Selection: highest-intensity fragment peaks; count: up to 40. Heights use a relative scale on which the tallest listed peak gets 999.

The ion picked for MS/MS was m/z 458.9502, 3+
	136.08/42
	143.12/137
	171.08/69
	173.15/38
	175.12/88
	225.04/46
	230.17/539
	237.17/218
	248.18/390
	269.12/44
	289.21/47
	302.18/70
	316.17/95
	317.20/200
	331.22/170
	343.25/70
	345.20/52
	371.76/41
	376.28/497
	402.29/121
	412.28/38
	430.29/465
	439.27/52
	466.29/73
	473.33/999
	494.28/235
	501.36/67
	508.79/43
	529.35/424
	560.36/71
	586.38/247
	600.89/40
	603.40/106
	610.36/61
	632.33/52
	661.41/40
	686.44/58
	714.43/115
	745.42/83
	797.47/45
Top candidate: (+229.16)-SLVGQTSPK(+229.16)
Assignment confidence: secure, 99%
Other possibilities: -
PTMs: a TMT 6/10/11-plex tag on the N-terminus and a TMT 6/10/11-plex tag on K9; Formula: C55[13C]8H109N13[15N]2O18; Calculated mass: 1373.8284 Da; Mass error: +0.3 ppm; Matched intensity: 67%; Cleavages seen: 8 of 8; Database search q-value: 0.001; Taxon: Homo sapiens; Termini: one end was not made by the enzyme
Identified fragments:
mz,ion
230.17,intact tag
237.17,y2^2
289.21,a1
317.20,b1
376.28,y1
402.29,a2
412.28,b2-H2O
430.29,b2
473.33,y2
501.36,a3
529.35,b3
560.36,y3
586.38,b4
661.41,y4
686.44,a5
714.43,b5
797.47,b6-H2O

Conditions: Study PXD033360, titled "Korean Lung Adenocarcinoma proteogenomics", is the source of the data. The sample comes from Homo sapiens. The peptides result from digestion with trypsin. Instrument: Q Exactive (fragmentation by HCD).